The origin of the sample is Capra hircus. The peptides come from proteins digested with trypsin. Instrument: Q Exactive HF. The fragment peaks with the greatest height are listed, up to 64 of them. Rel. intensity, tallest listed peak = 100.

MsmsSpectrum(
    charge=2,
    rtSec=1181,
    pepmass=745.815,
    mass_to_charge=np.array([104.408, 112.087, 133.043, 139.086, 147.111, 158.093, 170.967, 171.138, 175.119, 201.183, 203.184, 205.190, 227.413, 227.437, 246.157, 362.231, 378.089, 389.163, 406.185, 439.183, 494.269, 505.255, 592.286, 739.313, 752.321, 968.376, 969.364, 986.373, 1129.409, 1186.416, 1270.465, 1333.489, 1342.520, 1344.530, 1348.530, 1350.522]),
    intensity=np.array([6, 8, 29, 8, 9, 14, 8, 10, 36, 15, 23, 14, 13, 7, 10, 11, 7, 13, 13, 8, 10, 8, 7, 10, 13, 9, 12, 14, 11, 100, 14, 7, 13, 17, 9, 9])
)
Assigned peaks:
mz,ion
175.119,y1+ +R
246.157,y2+ +A
406.185,y3+ +C[+57.0215]
505.255,y4+ +V
592.286,y5+ +S
752.321,y6+ +C[+57.0215]
969.364,y8+ +GC[+57.0215]
1129.409,y9+ +C[+57.0215]
362.231,b1+ +[+304.2054]-G
739.313,b4+ +C[+57.0215]GC[+57.0215]
986.373,b6+ +C[+57.0215]S
158.093,y1-NH3+
389.163,y3-NH3+
968.376,b6-H2O+
494.269,a2+
378.089,int C[+57.0215]GC[+57.0215]
112.087,immonium R-NH3
133.043,immonium C(cam)
Potential peptides:
  [+304.2054]-GC[+57.0215]GC[+57.0215]C[+57.0215]SVC[+57.0215]AR | 99%
Modifications: an iTRAQ 8-plex tag on the N-terminus, carbamidomethylation on C2, carbamidomethylation on C4, carbamidomethylation on C5 and carbamidomethylation on C8
Formula: C48[13C]7H95N20[15N]O19S4
Calculated monoisotopic mass: 1489.6201 Da
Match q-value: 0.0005
Precursor neutral mass: 1489.615 Da
Order not fixed by the main ion series: G3-C4